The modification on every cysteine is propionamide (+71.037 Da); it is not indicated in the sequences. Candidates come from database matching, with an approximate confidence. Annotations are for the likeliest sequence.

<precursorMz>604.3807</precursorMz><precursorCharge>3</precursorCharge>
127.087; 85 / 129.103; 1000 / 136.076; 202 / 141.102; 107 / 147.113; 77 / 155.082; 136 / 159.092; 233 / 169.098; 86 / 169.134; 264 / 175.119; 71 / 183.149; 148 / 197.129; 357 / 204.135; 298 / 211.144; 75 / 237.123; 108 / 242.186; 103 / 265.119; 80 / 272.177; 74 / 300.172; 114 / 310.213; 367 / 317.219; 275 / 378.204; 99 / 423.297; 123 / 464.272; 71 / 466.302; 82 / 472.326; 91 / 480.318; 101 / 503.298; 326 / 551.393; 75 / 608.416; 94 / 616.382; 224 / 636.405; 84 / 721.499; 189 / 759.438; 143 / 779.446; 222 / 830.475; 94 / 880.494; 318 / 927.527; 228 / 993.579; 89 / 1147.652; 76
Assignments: 129.103 y1-H2O, 310.213 internal PVL, 503.298 y4, 880.494 y7, 204.135 y2, 317.219 y3, 159.092 immonium W, 616.382 y5, 779.446 y6, 136.076 immonium Y, 721.499 b7, 423.297 internal PVLL, 242.186 b2, 480.318 internal PVLLG, 378.204 internal LTY, 993.579 y8, 147.113 y1, 1147.652 y10, 551.393 b5, 211.144 b4-NH3++
What it could be:
1. IKPVLLGPLTYLWLGK - 99%
Formula: C91H147N19O19; Monoisotopic mass: 1810.1121 Da; Precursor mass error: +4.5 ppm; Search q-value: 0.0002; Residues whose order the peaks leave open: I1-K2, P3-L5

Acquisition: Digestion protease: trypsin. For these measurements the instrument was Q Exactive.